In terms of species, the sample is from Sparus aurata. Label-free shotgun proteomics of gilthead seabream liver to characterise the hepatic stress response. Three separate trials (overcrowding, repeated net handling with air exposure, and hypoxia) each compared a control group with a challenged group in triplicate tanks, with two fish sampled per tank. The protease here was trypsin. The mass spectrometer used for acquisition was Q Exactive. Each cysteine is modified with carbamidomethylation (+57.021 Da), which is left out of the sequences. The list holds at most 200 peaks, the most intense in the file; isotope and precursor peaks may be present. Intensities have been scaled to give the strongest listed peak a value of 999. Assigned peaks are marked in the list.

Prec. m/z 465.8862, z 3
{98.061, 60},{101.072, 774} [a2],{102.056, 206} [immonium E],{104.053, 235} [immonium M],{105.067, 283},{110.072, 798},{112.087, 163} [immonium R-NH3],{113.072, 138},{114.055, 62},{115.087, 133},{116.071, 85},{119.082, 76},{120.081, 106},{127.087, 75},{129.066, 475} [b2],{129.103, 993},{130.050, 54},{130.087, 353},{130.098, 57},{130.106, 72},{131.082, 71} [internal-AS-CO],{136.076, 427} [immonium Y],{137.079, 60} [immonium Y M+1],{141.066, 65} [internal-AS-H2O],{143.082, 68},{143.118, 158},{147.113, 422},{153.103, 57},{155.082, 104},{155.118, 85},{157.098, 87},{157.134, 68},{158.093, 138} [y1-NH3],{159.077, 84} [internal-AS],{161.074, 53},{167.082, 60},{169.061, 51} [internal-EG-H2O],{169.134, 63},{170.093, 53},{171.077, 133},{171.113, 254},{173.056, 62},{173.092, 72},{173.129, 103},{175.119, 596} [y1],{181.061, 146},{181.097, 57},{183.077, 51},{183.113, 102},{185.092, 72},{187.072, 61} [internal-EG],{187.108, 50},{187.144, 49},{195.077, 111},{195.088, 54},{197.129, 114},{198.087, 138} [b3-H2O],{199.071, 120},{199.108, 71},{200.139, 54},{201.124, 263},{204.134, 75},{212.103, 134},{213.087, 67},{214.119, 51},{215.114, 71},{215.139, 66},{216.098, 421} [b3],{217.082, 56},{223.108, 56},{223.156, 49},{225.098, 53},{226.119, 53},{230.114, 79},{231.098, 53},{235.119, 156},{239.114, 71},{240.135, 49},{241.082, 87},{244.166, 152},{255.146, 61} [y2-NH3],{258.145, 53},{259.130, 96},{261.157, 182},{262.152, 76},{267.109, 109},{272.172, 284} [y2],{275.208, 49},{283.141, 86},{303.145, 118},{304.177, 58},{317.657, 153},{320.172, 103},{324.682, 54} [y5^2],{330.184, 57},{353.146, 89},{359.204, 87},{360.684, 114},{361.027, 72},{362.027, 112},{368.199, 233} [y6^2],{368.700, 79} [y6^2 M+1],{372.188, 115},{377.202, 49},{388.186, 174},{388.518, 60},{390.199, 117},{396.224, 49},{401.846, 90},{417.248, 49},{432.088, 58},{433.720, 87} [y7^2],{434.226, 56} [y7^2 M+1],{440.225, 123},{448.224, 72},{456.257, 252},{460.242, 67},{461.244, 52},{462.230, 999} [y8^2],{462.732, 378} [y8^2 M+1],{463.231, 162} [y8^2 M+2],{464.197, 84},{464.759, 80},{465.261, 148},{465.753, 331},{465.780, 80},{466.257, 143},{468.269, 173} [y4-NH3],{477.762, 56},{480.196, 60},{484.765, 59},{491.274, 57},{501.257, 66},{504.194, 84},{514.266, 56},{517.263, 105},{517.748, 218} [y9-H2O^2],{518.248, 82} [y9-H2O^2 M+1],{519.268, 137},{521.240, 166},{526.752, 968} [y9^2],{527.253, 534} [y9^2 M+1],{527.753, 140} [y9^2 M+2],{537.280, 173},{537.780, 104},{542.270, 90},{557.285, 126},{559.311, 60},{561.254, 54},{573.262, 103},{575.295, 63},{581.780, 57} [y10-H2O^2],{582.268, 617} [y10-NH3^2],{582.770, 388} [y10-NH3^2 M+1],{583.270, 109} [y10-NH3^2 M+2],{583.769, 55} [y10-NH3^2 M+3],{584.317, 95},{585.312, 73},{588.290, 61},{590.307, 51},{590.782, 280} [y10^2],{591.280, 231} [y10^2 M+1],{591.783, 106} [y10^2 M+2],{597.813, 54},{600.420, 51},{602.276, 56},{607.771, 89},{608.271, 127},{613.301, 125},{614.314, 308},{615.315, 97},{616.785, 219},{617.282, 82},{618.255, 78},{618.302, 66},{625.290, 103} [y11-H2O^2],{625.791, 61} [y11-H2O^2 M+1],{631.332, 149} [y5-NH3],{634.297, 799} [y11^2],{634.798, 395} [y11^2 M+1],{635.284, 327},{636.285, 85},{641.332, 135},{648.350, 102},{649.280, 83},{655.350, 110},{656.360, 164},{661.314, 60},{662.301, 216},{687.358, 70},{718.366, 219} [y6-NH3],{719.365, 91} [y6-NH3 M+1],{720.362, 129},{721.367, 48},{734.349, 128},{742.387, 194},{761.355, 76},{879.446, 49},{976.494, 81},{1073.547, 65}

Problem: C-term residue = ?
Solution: R = arginine.

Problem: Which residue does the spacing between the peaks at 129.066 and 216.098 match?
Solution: The peaks are 87.032 apart, matching serine (S) with residue mass 87.032.

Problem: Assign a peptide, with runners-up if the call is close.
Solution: GASQEGMSYGRPR [confident, 99%]

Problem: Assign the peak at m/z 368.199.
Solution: m/z 368.199 is labelled y6^2, which refers to the last 6 residues (SYGRPR), charge 2+.

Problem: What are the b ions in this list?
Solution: b2 and b3.